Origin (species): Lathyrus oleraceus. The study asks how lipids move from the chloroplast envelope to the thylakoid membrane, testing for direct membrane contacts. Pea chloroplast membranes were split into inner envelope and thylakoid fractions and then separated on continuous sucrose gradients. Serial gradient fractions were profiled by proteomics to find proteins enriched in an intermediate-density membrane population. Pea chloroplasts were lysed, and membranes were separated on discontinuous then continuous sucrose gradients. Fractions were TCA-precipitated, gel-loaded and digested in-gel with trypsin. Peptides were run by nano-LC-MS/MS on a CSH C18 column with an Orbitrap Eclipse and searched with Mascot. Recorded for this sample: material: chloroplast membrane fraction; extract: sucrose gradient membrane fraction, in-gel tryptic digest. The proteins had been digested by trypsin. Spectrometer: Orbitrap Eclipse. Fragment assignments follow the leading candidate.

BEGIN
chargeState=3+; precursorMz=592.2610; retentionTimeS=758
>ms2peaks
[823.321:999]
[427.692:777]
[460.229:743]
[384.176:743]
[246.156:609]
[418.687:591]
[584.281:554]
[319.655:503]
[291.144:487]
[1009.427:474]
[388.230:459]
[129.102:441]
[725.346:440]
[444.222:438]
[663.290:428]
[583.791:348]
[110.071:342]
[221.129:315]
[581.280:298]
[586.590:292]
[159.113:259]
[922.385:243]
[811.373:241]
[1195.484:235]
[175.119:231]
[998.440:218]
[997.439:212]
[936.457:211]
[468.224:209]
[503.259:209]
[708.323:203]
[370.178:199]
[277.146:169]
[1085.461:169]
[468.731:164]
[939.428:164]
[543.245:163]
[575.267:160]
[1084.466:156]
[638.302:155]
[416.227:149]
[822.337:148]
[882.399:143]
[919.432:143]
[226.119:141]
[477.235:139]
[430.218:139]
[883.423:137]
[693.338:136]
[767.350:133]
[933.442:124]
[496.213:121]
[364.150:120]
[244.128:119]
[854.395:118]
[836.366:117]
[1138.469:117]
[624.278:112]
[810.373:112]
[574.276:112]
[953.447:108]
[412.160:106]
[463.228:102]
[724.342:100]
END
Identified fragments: Imm-H = 110.071, y1 = 175.119, b5++ = 291.144, b6++ = 319.655, b7++ = 384.176, y3 = 388.230, a4 = 416.227, b8-H2O++ = 418.687, b8++ = 427.692, b4 = 444.222, b9-H2O++ = 468.224, y8-NH3++ = 496.213, b5 = 581.280, p-NH3+++ = 586.590, b6 = 638.302, b7 = 767.350, y6 = 822.337, b8-H2O = 836.366, b9 = 953.447
Proposed peptide: RESAHGESVC[+57.0215]C[+57.0215]NNVR (99%)
PTMs: carbamidomethylation on C10 and carbamidomethylation on C11
Monoisotopic mass: 1773.7635 Da
Error: -1.3 ppm
Explained intensity: 37%
Backbone bonds with an ion: 8 of 14
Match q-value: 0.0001
From protein: Uncharacterized protein (KIW84_053031, A0A9D5AG35)
Residues: 188-202
Residues whose order the peaks leave open: R1-A4, C10-N12, N13-V14